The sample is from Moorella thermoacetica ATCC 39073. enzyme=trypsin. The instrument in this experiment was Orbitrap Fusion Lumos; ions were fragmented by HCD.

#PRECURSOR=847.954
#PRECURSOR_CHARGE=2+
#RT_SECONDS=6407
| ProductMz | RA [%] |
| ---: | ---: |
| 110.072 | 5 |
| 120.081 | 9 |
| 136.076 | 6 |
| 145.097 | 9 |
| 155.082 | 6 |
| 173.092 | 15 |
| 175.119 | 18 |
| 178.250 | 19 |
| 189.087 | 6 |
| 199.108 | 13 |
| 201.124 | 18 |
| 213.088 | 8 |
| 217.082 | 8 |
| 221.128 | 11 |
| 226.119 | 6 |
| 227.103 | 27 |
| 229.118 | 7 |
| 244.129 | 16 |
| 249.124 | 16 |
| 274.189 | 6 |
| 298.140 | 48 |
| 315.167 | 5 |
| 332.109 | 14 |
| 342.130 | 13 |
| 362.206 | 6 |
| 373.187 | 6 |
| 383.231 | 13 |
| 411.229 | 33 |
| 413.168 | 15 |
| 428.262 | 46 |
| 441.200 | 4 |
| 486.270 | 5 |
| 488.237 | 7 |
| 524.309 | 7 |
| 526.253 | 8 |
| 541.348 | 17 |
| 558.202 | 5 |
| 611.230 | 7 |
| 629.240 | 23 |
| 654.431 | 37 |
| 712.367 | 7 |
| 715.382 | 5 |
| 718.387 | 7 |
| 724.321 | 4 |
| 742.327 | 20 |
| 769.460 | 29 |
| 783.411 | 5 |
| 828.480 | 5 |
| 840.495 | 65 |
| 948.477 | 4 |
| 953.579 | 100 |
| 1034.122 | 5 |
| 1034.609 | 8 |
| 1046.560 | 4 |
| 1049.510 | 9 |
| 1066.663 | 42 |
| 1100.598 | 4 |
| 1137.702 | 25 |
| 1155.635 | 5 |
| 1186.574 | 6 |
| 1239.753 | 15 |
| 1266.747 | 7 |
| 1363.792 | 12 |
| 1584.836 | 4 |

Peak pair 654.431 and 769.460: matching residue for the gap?
The match is aspartate (D): gap 115.029, residue mass 115.027.

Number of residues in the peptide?
It contains 16 residues.

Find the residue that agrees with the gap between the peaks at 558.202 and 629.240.
The gap amounts to 71.038; the matching residue is alanine (A) at residue mass 71.037.

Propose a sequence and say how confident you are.
SEDPEAIIADILPGVR [99%]

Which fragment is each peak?
175.119 → y1
274.189 → y2
428.262 → y4
541.348 → y5
654.431 → y6
769.460 → y7
840.495 → y8
953.579 → y9
1066.663 → y10
1137.702 → y11
1266.747 → y12
1363.792 → y13
217.082 → b2
332.109 → b3
558.202 → b5
629.240 → b6
742.327 → b7
611.230 → b6-H2O
724.321 → b7-H2O
189.087 → a2
155.082 → internal PG
199.108 → internal PE-CO
201.124 → internal DI-CO
213.088 → internal DP
227.103 → internal PE
229.118 → internal DI
298.140 → internal PEA
342.130 → internal EDP
413.168 → internal DPEA
524.309 → internal PEAII

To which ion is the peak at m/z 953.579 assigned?
The signal at m/z 953.579 is annotated y9: the last 9 residues (IADILPGVR), charge 1+.

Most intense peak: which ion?
m/z 953.579: y9, the last 9 residues (IADILPGVR), charge 1+.